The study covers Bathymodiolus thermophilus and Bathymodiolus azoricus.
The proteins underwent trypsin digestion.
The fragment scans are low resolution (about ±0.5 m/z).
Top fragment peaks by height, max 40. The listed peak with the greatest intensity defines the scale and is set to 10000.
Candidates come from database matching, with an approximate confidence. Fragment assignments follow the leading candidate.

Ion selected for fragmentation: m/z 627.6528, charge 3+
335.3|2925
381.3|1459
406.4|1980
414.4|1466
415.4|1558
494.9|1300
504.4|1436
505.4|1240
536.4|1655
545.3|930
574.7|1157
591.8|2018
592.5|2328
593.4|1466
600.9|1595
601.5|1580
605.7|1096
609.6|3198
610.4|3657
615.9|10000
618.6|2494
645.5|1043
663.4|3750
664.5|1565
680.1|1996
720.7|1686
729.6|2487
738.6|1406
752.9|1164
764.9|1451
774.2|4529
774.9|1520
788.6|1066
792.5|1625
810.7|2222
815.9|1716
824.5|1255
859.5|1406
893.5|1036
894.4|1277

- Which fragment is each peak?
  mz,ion
335.3,y_3 +TSK
406.4,y_4 +A
505.4,y_5 +V
592.5,y_6 +S
663.4,y_7 +A
792.5,y_8 +E
893.5,y_9 +T
414.4,b_4
788.6,b_8
859.5,b_9 +A
494.9,b_10++ +E
545.3,b_11++ +T
609.6,b_12++ +E
738.6,b_15++ +ASV
774.2,b_16++ +A
824.5,b_17++ +T
536.4,b_11-H2O++
680.1,b_14-H2O++
729.6,b_15-H2O++
645.5,b_13++ or y_7-H2O
664.5,y_7 iso1

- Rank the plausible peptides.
  #1 DKAVTATTAETEASVATSK | almost certain, 99%